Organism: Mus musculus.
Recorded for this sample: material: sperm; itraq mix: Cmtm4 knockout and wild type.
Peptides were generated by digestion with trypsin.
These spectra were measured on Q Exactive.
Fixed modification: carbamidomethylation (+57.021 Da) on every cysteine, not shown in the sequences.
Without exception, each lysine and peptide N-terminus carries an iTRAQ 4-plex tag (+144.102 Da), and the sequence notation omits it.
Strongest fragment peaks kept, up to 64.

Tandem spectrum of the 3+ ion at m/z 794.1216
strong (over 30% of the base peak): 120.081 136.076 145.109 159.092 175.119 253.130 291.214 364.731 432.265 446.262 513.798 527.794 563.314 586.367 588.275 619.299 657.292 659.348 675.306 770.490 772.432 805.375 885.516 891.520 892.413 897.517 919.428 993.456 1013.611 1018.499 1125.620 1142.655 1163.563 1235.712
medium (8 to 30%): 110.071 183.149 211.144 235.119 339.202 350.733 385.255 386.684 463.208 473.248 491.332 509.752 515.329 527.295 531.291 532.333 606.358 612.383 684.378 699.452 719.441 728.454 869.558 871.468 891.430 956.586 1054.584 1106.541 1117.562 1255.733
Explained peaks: 175.119: y1 +R, 515.329: y5, 586.367: y6 +A, 699.452: y7 +I, 770.490: y8 +A, 869.558: y9 +V, 956.586: y10 +S, 1013.611: y11 +G, 1142.655: y12 +E, 1255.733: y13 +L, 532.333: b2 +DK, 728.454: b4 +PV, 364.731: b4^2, 891.520: b5 +Y, 446.262: b5^2, 1054.584: b6 +Y, 527.794: b6^2, 1125.620: b7 +A, 563.314: b7^2, 684.378: b9^2 +LE, 136.076: immonium Y, 145.109: whole tag
What it could be:
#1 DKPVYYALEGSVAIAGAVIR (high, 99%)
Monoisotopic mass: 2379.3406 Da | Mass error: +1.0 ppm | Intensity explained: 38% | Backbone bonds with an ion: 14 of 19 | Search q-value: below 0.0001 | Protein: Glycerol kinase (Gk, Q64516) | Position in protein: 317-336